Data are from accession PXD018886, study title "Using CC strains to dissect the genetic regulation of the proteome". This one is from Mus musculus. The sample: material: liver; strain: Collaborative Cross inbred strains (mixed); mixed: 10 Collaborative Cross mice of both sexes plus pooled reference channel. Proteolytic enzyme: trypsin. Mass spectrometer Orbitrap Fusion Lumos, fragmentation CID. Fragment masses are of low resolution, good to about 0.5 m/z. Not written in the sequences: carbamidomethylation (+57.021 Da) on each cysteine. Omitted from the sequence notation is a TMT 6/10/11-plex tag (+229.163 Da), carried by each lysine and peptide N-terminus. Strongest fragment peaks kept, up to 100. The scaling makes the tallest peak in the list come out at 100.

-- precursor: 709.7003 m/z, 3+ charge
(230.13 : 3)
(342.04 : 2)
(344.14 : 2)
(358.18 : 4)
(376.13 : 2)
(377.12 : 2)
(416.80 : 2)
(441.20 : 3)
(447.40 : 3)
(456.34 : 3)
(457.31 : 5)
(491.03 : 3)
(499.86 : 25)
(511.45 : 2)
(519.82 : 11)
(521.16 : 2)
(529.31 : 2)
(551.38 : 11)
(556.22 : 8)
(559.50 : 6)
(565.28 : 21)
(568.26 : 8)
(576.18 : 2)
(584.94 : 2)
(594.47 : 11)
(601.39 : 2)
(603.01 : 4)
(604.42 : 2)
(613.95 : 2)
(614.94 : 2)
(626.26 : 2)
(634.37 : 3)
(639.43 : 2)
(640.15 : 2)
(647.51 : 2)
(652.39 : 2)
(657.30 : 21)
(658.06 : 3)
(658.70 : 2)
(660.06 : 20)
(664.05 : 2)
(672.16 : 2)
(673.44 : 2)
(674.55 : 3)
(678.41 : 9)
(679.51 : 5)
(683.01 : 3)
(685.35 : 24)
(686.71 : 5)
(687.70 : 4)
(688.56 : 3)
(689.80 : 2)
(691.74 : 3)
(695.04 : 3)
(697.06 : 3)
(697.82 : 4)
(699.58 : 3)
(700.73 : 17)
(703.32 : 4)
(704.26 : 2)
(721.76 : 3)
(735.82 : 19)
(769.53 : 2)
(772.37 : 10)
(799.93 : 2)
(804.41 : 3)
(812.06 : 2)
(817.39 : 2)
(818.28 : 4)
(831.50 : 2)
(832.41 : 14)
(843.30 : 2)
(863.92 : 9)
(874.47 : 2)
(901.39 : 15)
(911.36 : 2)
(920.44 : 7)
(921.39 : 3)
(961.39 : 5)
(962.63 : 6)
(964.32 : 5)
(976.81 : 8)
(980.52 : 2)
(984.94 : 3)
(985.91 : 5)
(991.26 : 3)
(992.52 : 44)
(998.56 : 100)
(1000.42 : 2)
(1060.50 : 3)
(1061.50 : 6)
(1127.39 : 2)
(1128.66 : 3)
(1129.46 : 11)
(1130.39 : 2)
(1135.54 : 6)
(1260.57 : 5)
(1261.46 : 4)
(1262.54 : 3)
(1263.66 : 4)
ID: NIVEFCHPEDQQLLR, probability 99%
Modifications: only the fixed ones | Explained intensity: 55% | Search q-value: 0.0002 | Observed mass: 2126.079 Da | Residues whose order the peaks leave open: V3-E4, L14-R15
Labelled peaks: b(1) 344.14; b(2) 457.31; y(8)^2 499.86; y(4) 529.31; b(7)^2 565.28; y(9)^2 568.26; b(8)^2 613.95; y(5) 657.30; b(9)^2 678.41; b(4) 685.35; y(11)^2 721.76; b(10)^2 735.82; y(6) 772.37; b(5) 832.41; b(12)^2 863.92; y(7) 901.39; b(13)^2 920.44; b(6) 992.52; y(8) 998.56; b(7) 1129.46; b(7) isotope 1130.39; y(9) 1135.54